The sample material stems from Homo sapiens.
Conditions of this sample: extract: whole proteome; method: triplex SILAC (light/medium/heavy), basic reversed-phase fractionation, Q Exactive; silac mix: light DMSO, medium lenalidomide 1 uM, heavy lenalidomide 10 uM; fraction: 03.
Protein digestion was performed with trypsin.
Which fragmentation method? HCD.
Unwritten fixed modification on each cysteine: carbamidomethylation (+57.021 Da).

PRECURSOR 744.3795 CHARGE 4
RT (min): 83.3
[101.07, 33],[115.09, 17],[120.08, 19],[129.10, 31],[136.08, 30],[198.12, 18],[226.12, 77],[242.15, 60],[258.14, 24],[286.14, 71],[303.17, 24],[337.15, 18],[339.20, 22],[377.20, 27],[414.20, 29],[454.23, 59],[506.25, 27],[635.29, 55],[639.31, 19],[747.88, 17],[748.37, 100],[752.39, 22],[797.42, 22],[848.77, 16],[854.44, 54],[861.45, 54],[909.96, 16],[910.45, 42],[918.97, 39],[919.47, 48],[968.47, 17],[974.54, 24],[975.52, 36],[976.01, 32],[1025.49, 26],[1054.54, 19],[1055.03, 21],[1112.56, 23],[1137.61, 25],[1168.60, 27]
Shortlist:
* GDIQPQLDSALQDVNDKYLLLEETEK: 0.99
Mods: none
Theoretical neutral mass: 2973.4819 Da
Mass error: +2.4 ppm
Protein: Protein MTSS 1 (MTSS1, O43312)
Residues: 156-181
Organism: Homo sapiens
Neutral mass: 2973.489 Da
Peak assignments:
377.20 y_3
506.25 y_4
635.29 y_5
748.37 y_6
861.45 y_7
974.54 y_8
1137.61 y_9
747.88 y_12²⁺
797.42 y_13²⁺
918.97 y_15²⁺
975.52 y_16²⁺
1054.54 y_18²⁺
1168.60 y_20²⁺
854.44 y_22³⁺
286.14 b_3
414.20 b_4
639.31 b_6
752.39 b_7
1025.49 b_10
129.10 y_1-H2O
909.96 y_15-H2O²⁺
910.45 b_17-H2O²⁺
258.14 a_3
198.12 internal-QP-CO
226.12 internal-QP
242.15 internal-IQ
339.20 internal-IQP
454.23 internal-DIQP
101.07 Imm-Q
136.08 Imm-Y
919.47 y_15²⁺ isotope